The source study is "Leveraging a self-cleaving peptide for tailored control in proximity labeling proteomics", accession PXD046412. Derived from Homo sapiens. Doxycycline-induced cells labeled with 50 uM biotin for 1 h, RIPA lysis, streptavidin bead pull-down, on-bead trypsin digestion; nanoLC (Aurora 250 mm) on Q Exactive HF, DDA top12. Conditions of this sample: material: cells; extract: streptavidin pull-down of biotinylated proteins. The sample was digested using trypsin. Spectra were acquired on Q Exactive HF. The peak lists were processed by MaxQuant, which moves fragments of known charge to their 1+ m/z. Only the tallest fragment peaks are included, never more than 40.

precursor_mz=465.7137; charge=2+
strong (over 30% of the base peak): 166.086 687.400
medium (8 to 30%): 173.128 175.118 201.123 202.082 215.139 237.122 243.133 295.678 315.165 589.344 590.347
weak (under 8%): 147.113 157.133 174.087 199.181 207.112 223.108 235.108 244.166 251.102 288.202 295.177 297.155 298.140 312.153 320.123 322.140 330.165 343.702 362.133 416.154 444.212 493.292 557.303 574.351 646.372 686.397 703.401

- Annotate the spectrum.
  166.086: y1 +F
237.122: y2 +A
202.082: b2 +NS
315.165: b3 +L
444.212: b4 +E
297.155: b3-H2O
298.140: b3-NH3
174.087: a2
312.153: internal-SLE-H2O
322.140: internal-SYA
330.165: internal-SLE

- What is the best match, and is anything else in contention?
  NSLESYAF, near certain

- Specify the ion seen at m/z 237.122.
  What appears at m/z 237.122 is y2, namely the last 2 residues (AF), charge 1+.

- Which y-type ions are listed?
  y1 and y2.